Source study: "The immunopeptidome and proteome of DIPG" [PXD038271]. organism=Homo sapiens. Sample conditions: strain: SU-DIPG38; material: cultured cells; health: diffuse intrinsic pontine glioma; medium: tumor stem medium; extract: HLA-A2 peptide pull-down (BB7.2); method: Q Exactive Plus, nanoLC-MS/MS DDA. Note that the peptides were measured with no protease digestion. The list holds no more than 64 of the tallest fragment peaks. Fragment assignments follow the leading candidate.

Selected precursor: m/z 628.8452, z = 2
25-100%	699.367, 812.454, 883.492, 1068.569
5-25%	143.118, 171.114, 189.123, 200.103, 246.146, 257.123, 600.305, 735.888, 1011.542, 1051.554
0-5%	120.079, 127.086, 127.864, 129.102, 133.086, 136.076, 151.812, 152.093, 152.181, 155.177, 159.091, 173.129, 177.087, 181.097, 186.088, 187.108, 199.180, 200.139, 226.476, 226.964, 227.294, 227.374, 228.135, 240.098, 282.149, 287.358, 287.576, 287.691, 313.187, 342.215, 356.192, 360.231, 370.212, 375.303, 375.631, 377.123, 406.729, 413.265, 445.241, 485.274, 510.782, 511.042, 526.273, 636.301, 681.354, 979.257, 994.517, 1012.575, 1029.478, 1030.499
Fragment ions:
189.123  y2
246.146  y3
445.241  y5
485.274  b4
600.305  b5
699.367  b6
812.454  b7
406.729  b7++
883.492  b8
1011.542  b9
1068.569  b10
171.114  y2-H2O
228.135  y3-H2O
356.192  y4-H2O
681.354  b6-H2O
994.517  b9-NH3
1051.554  b10-NH3
526.273  b10-NH3++
186.088  internal QG
200.103  internal AQ
257.123  internal AQG
313.187  internal IAQ
Best match: KNIEDVIAQGIG
Reliability: high, 99%
Share of listed intensity explained: 70%; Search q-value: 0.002; Source protein: Large ribosomal subunit protein P2 (RPLP2, P05387); Taxon: Homo sapiens; Measured neutral mass: 1255.676 Da; Residues whose order the peaks leave open: K1-E4, I11-G12